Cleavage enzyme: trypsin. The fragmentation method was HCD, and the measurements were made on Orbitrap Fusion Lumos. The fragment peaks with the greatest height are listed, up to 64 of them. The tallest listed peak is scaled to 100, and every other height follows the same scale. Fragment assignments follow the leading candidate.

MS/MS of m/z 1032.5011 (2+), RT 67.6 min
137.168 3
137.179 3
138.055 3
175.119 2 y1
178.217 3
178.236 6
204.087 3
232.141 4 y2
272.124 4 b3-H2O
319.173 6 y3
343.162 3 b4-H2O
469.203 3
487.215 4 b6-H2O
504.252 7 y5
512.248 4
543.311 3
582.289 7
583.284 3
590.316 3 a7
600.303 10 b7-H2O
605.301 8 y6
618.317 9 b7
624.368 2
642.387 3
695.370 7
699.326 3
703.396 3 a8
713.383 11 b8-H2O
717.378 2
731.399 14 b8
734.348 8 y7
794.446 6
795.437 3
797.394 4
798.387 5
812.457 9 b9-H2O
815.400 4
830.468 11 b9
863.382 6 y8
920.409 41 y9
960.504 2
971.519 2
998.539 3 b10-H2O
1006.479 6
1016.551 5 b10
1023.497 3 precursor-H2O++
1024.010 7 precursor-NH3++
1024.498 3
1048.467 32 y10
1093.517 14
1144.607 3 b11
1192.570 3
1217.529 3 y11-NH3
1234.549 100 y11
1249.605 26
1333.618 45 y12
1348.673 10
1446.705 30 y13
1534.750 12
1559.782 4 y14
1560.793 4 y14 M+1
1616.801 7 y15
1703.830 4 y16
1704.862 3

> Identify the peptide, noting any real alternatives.
TSTASGLLVWQGEETGQSGR
P(correct): 90%

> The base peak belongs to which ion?
m/z 1234.549 corresponds to y11, i.e. the last 11 residues (WQGEETGQSGR), charge 1+.

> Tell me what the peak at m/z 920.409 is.
For m/z 920.409, the assignment is y9: the last 9 residues (GEETGQSGR), charge 1+.

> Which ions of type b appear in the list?
b7, b8, b9, b10 and b11.

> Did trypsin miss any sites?
Count: 0.